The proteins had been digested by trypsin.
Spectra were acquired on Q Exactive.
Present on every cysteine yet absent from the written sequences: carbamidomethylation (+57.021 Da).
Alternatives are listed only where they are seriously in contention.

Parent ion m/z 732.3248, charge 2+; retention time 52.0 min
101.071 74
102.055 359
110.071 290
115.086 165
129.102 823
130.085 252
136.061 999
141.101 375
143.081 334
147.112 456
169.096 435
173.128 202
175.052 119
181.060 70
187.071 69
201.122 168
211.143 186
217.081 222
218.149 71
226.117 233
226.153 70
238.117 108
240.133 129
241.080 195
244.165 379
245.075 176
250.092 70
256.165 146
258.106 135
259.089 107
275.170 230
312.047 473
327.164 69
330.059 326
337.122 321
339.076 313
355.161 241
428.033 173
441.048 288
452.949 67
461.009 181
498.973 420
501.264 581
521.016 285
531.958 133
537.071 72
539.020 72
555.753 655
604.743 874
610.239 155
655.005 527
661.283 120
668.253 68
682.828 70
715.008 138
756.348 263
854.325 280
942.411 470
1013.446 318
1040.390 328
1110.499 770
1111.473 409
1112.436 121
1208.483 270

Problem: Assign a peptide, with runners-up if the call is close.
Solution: AALPAGEGES(+79.97)PEGAK [99%]

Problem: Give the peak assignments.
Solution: y1+ at 147.112 | y2+ at 218.149 | y3+ at 275.170 | y5+ at 501.264 | y8+ at 854.325 | y10+ at 1040.390 | y12+ at 1208.483 | y12++ at 604.743 | y13++ at 661.283 | b2+ at 143.081 | b3+ at 256.165 | y1-H2O+ at 129.102 | y1-NH3+ at 130.085 | y2-NH3+ at 201.122 | y8-H3PO4+ at 756.348 | y10-H3PO4+ at 942.411 | y11-H3PO4+ at 1013.446 | y12-H3PO4+ at 1110.499 | y12-H3PO4++ at 555.753 | a2+ at 115.086 | internal PAG at 226.117 | internal AGE at 258.106 | internal PAGE at 355.161 | imm(E) at 102.055

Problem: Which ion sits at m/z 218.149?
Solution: m/z 218.149 is due to y2+, that is, the last 2 residues (AK), charge 1+.